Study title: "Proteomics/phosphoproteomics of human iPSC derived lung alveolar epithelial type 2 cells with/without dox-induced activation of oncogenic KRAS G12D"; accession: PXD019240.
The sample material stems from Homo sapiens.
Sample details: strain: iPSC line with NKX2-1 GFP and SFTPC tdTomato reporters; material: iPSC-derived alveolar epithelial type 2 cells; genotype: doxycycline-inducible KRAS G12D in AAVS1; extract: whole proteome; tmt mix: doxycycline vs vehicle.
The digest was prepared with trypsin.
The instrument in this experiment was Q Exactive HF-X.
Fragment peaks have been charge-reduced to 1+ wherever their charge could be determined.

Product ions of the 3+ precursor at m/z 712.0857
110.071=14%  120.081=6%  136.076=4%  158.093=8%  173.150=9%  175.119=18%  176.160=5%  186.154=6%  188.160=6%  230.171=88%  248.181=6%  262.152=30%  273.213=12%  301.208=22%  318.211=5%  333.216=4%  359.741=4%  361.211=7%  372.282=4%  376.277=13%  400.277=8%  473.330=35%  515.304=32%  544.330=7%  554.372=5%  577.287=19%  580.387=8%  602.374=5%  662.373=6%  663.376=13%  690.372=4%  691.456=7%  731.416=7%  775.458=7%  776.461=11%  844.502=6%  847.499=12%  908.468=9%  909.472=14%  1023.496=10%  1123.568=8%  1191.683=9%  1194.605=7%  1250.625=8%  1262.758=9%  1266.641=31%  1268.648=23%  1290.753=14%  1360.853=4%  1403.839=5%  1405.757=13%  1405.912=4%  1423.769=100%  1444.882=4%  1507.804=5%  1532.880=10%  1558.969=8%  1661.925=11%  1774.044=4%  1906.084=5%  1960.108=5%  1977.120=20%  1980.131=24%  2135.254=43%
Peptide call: [+229.1629]-MTDLSK[+229.1629]GVIEEPK[+229.1629] 0.99
Modified residues: a TMT 6/10/11-plex tag on the N-terminus, a TMT 6/10/11-plex tag on K6 and a TMT 6/10/11-plex tag on K13; Theoretical neutral mass: 2133.2324 Da; Error: +1.4 ppm; Intensity explained: 30%; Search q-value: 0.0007; Protein's organism: Homo sapiens; Observed mass: 2133.235 Da
Peaks accounted for:
m/z 376.277: y1
m/z 473.330: y2
m/z 602.374: y3
m/z 731.416: y4
m/z 844.502: y5
m/z 1444.882: y9
m/z 1774.044: y12
m/z 361.211: b1
m/z 577.287: b3
m/z 690.372: b4
m/z 1191.683: b7
m/z 1290.753: b8
m/z 1403.839: b9
m/z 1532.880: b10
m/z 1661.925: b11
m/z 333.216: a1
m/z 662.373: a4
m/z 1262.758: a8
m/z 230.171: whole tag